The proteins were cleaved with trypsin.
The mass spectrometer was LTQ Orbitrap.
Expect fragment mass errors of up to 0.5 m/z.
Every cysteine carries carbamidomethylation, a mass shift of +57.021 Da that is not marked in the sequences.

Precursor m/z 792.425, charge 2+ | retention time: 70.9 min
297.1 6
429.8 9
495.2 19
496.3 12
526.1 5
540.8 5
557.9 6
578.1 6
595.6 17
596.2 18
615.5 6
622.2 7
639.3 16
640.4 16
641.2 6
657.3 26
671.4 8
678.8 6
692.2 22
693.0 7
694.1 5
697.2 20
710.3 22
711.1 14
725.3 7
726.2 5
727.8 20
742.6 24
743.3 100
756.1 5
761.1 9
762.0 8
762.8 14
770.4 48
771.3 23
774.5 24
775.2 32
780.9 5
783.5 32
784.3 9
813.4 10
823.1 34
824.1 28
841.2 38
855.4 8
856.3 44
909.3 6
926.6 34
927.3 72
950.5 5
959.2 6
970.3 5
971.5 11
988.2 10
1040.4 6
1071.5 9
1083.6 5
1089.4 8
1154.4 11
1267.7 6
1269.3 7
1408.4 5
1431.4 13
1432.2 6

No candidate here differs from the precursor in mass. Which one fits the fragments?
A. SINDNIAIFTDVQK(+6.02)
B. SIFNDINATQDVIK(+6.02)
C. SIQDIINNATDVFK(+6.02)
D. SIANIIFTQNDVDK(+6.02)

Select A (SINDNIAIFTDVQK(+6.02)).

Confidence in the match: confident
Peak assignments: 495.2 [y4]; 596.2 [y5]; 743.3 [y6]; 856.3 [y7]; 927.3 [y8]; 1040.4 [y9]; 1154.4 [y10]; 692.2 [y12(2+)]; 657.3 [b6]; 841.2 [b8]; 1089.4 [b10]; 725.3 [y6-18]; 297.1 [b3-18]; 526.1 [b5-18]; 639.3 [b6-18]; 710.3 [b7-18]; 970.3 [b9-18]; 971.5 [b9-17]; 1071.5 [b10-18]; 783.5 [precursor-18(2+)]